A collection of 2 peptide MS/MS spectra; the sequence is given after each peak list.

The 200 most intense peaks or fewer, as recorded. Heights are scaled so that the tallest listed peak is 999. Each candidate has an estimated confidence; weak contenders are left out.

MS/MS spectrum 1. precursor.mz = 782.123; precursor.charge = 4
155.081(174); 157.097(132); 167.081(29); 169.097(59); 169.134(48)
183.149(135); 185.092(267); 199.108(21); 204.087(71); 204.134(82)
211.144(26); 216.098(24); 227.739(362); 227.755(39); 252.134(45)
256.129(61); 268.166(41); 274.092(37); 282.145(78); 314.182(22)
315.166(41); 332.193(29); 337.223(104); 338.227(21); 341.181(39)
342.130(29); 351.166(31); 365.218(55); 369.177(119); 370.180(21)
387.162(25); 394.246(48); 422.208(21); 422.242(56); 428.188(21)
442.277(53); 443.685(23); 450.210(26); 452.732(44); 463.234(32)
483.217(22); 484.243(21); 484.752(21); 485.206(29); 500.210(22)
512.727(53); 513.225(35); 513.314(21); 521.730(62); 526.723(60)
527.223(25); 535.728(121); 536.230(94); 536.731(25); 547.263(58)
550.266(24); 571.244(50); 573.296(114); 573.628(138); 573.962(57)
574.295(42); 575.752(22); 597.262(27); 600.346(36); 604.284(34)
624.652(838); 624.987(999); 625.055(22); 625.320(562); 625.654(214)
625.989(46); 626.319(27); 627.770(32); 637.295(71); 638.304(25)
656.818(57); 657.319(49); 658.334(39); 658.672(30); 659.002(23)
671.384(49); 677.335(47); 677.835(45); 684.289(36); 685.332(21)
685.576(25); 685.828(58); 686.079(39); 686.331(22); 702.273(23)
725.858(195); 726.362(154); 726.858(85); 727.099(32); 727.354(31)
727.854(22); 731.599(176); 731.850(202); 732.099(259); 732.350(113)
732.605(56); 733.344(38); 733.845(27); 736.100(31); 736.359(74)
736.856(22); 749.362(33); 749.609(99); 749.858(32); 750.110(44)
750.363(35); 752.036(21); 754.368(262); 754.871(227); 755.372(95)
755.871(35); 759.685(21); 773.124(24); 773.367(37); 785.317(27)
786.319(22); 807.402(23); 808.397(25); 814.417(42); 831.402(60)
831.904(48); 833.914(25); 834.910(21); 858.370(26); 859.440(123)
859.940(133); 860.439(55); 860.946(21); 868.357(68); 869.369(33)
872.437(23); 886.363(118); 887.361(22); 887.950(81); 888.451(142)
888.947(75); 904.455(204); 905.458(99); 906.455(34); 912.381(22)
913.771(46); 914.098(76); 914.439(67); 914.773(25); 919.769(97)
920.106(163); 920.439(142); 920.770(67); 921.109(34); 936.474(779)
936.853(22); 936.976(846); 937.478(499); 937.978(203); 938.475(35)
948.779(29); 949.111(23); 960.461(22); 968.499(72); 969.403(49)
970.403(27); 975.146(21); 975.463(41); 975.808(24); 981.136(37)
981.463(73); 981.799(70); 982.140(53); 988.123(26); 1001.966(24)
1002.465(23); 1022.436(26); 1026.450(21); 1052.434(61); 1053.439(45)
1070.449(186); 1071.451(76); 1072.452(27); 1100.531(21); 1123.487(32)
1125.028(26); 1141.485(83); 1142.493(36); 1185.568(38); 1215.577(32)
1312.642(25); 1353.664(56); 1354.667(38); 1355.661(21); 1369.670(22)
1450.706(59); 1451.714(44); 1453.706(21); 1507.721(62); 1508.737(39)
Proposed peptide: [Acetyl]-AAPSPSGGGGSGGGGGTPGPIGPPASGHPAVSSMQGK (0.90)
Monoisotopic mass: 3124.4632 Da
Backbone bonds with an ion: 19 of 36
Residues the ladder does not order: A1-A2, P5-G16, P20-I21, P24-A25, S26-H28, G36-K37
Labelled peaks: 155.081 is internal PG, 157.097 is a(2), 167.081 is b(2)-H2O, 169.097 is internal AP, 183.149 is internal PI-CO, 185.092 is b(2), 199.108 is internal TP, 204.134 is y(2), 211.144 is internal PI, 216.098 is internal GGT, 252.134 is internal PGP, 256.129 is internal APS, 268.166 is internal GPI, 282.145 is b(3), 314.182 is y(3)-H2O, 315.166 is y(3)-NH3, 332.193 is y(3), 341.181 is a(4), 351.166 is b(4)-H2O, 365.218 is internal PGPI, 369.177 is b(4), 370.180 is b(4) isotope, 422.242 is internal PGPIG, 450.210 is internal PASGH, 452.732 is y(9)++, 463.234 is y(4), 483.217 is internal PSPSGG, 484.243 is y(15)+++, 547.263 is internal PPASGH, 550.266 is y(5), 573.296 is y(18)+++, 573.628 is y(18)+++ isotope, 573.962 is y(18)+++ 2nd isotope, 574.295 is y(18)+++ 3rd isotope, 624.652 is y(20)+++, 624.987 is y(20)+++ isotope, 625.320 is y(20)+++ 2nd isotope, 625.654 is y(20)+++ 3rd isotope, 637.295 is y(6), 638.304 is y(6) isotope, 658.334 is y(21)+++, 658.672 is y(21)+++ isotope, 659.002 is y(21)+++ 2nd isotope, 677.335 is y(14)++, 677.835 is y(14)++ isotope, 725.858 is y(15)++, 726.362 is y(15)++ isotope, 726.858 is y(15)++ 2nd isotope, 727.354 is y(15)++ 3rd isotope, 736.100 is y(35)++++, 736.359 is y(7), 754.368 is y(16)++, 754.871 is y(16)++ isotope, 755.372 is y(16)++ 2nd isotope, 755.871 is y(16)++ 3rd isotope, 807.402 is y(8), 859.440 is y(18)++, 859.940 is y(18)++ isotope, 860.439 is y(18)++ 2nd isotope, 860.946 is y(18)++ 3rd isotope, 887.950 is y(19)++, 888.451 is y(19)++ isotope, 888.947 is y(19)++ 2nd isotope, 904.455 is y(9), 905.458 is y(9) isotope, 906.455 is y(9) 2nd isotope, 919.769 is y(33)+++, 920.106 is y(33)+++ isotope, 920.439 is y(33)+++ 2nd isotope, 920.770 is y(33)+++ 3rd isotope, 936.474 is y(20)++, 936.976 is y(20)++ isotope, 937.478 is y(20)++ 2nd isotope, 937.978 is y(20)++ 3rd isotope, 948.779 is y(34)+++, 949.111 is y(34)+++ isotope, 981.136 is y(35)+++, 981.463 is y(35)+++ isotope, 981.799 is y(35)+++ 2nd isotope, 982.140 is y(35)+++ 3rd isotope, 1185.568 is y(12), 1353.664 is y(14), 1354.667 is y(14) isotope, 1355.661 is y(14) 2nd isotope, 1450.706 is y(15), 1451.714 is y(15) isotope, 1507.721 is y(16), 1508.737 is y(16) isotope

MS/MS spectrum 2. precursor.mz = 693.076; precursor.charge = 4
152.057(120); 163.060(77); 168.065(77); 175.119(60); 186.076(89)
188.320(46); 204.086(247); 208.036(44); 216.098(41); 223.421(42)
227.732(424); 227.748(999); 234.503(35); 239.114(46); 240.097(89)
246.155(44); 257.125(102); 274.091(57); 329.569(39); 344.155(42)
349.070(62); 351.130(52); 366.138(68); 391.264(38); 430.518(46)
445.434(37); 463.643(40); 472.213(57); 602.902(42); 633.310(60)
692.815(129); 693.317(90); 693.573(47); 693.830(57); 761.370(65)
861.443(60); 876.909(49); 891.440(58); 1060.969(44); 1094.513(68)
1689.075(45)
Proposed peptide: SQQQQQQQQQQQQQQQQQQMAR (0.90)
Monoisotopic mass: 2768.2757 Da
Backbone bonds with an ion: 7 of 21
Residues the ladder does not order: S1-Q2, Q18-M20
Labelled peaks: 175.119 is y(1), 216.098 is b(2), 246.155 is y(2), 344.155 is b(3), 472.213 is b(4), 633.310 is y(5), 761.370 is y(6)

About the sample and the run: The digest was prepared with trypsin. Ion dissociation was performed by HCD.